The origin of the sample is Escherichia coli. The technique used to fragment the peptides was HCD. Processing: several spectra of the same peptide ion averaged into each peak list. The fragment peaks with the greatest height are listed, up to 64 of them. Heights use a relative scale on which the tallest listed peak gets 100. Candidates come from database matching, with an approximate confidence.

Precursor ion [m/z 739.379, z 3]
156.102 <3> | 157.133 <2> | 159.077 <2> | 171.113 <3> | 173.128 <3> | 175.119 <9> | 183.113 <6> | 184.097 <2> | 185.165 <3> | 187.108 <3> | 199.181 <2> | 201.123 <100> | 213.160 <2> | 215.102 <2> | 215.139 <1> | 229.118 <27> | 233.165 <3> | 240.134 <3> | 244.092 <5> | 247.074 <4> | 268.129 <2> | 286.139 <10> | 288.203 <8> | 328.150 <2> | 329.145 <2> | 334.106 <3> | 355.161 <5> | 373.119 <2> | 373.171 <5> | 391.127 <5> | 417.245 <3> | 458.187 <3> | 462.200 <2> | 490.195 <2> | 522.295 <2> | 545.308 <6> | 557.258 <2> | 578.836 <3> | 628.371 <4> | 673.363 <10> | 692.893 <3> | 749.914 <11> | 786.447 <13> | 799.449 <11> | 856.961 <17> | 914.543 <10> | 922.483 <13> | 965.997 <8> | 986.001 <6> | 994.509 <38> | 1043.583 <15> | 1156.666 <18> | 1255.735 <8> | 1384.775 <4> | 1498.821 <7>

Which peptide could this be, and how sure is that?
DLGSMDVNEVIEKLQQEIR [almost certain]

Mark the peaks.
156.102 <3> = ? | 157.133 <2> = ? | 159.077 <2> = ? | 171.113 <3> = internal-LG | 173.128 <3> = ? | 175.119 <9> = y1 | 183.113 <6> = ? | 184.097 <2> = ? | 185.165 <3> = internal-VI-CO | 187.108 <3> = internal-DV-CO | 199.181 <2> = ? | 201.123 <100> = a2 | 213.160 <2> = internal-VI | 215.102 <2> = internal-DV | 215.139 <1> = ? | 229.118 <27> = b2 | 233.165 <3> = ? | 240.134 <3> = ? | 244.092 <5> = internal-NE | 247.074 <4> = internal-MD | 268.129 <2> = b3-H2O | 286.139 <10> = b3 | 288.203 <8> = y2 | 328.150 <2> = ? | 329.145 <2> = internal-DVN | 334.106 <3> = internal-SMD | 355.161 <5> = b4-H2O | 373.119 <2> = ? | 373.171 <5> = b4 | 391.127 <5> = internal-GSMD | 417.245 <3> = y3 | 458.187 <3> = internal-DVNE | 462.200 <2> = ? | 490.195 <2> = ? | 522.295 <2> = y8(2+) | 545.308 <6> = y4 | 557.258 <2> = ? | 578.836 <3> = y9(2+) | 628.371 <4> = y10(2+) | 673.363 <10> = y5 | 692.893 <3> = y11(2+) | 749.914 <11> = y12(2+) | 786.447 <13> = y6 | 799.449 <11> = y13(2+) | 856.961 <17> = y14(2+) | 914.543 <10> = y7 | 922.483 <13> = y15(2+) | 965.997 <8> = y16(2+) | 986.001 <6> = y17-NH3(2+) | 994.509 <38> = y17(2+) | 1043.583 <15> = y8 | 1156.666 <18> = y9 | 1255.735 <8> = y10 | 1384.775 <4> = y11 | 1498.821 <7> = y12

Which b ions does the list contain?
b2, b3 and b4.